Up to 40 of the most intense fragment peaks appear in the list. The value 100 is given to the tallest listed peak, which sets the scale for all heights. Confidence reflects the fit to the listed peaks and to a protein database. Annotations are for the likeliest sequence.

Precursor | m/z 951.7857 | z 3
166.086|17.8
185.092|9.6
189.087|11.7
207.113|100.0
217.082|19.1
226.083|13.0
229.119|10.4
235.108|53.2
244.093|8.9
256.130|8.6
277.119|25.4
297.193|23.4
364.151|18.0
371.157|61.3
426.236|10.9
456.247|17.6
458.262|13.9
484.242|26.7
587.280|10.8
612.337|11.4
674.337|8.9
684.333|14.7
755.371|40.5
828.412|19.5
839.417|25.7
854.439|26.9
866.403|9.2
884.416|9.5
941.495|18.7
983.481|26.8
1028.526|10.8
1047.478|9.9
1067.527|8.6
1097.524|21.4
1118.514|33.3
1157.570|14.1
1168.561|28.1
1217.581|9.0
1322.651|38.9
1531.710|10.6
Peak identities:
y1	166.086
int(PS)	185.092
int(TD-CO)	189.087
a2	207.113
int(TD)	217.082
int(EN-H2O)	226.083
int(VE)	229.119
b2	235.108
int(EN)	244.093
int(APS)	256.130
y2-H2O	277.119
int(PAK)	297.193
b3	364.151
int(PSAD)	371.157
int(EPAK)	426.236
int(DIKT)	458.262
int(PSADI)	484.242
int(PSADIK)	612.337
y7	839.417
b11	1047.478
y9	1067.527
b12	1118.514
b13	1217.581
y12	1322.651
b16	1531.710
What it could be:
* SFEPAKEGGSGAVENAPSADIKTDLSEF (highly likely, 90%)
Molecular formula: C123H189N31O47
Mass error: +0.0 ppm
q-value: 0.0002
Protein: Probable electron transfer flavoprotein subunit alpha, mitochondrial (F27D4.1, Q93615)
Position in protein: 173-200
Taxon: Caenorhabditis elegans
Order taken from the database: S1-F2, P4-G11, E14-A16, P17-A19, D20-I21, K22-E27

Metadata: Sample source (organism): Caenorhabditis elegans. Sample details: strain: syp-4::ha(ie29); gfp::cosa-1(meIs8); genotype: HA-tagged SYP-4, GFP-tagged COSA-1; material: meiotic nuclei from germline; time: young adult (48 hours after L1); medium: peptone-enriched nematode growth medium with E. coli OP50; treatment: bait: anti-HA antibody (SYP-4::HA); extract: anti-HA immunoprecipitation, in-gel digestion. Proteins were proteolysed with chymotrypsin.